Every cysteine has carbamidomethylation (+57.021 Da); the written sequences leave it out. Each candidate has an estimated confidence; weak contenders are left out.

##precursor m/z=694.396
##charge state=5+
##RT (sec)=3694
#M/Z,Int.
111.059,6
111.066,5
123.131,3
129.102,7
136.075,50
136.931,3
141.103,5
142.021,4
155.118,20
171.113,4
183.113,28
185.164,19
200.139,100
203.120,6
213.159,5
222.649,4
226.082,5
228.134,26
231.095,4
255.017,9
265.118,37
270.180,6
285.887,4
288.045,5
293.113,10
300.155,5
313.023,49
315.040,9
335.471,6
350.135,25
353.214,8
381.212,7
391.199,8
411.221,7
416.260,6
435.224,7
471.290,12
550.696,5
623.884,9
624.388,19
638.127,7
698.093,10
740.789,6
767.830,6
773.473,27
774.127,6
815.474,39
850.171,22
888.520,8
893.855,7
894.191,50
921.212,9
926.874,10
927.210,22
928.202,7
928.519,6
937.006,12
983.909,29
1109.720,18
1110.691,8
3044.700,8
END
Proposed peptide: NLYEGLVMTEVQIQKVFTKHGLLKLNPVGAK
Probability: 0.90
Could also be: none close
Modifications: none | Molecular formula: C159H263N41O43S | Share of listed intensity explained: 39% | Taxon: Homo sapiens | Observed mass: 3466.944 Da
Labelled peaks: 129.102 y1-H2O, 136.075 imm(Y), 200.139 a2, 228.134 b2, 270.180 internal-GLV, 300.155 internal-EGL, 350.135 internal-YEG, 391.199 b3, 416.260 y12^3, 471.290 y5, 623.884 y12^2, 773.473 y21^3, 850.171 y23^3, 893.855 y24^3, 926.874 y25^3, 927.210 y25^3 iso1

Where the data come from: The sample analysed here came from Homo sapiens. Protease used: trypsin. Method used for fragmentation: HCD.